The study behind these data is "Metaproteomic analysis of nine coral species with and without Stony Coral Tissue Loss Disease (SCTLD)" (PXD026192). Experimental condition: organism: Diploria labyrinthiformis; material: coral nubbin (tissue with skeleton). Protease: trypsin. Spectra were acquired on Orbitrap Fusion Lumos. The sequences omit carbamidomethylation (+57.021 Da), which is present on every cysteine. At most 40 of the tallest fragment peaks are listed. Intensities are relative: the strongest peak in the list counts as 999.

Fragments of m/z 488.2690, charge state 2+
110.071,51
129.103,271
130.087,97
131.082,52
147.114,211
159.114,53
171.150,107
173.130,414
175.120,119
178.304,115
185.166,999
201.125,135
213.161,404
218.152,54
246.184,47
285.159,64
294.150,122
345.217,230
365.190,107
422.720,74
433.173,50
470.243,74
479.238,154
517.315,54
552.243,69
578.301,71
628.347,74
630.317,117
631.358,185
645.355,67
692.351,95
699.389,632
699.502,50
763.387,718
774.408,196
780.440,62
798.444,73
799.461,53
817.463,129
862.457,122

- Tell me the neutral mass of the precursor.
  (m/z − 1.00728) × 2 = 974.523 Da.

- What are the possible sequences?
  {"IVANVNAM[Oxidation]K": "99%"}

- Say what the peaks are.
  a2	185.17
y7	763.39
y7-CH4SO	699.39
b2	213.16
y1-H2O	129.10
y1	147.11
y4	479.24
y8	862.46
y2	294.15
y3	365.19
y1-NH3	130.09
y6	692.35
y6-CH4SO	628.35
y5	578.30
internal VAN	285.16

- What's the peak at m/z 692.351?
  The identity of the m/z 692.351 peak is y6: the last 6 residues (NVNAMK), charge 1+.

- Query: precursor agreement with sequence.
  We calculate m/z 488.2682, so the error is +1.6 ppm.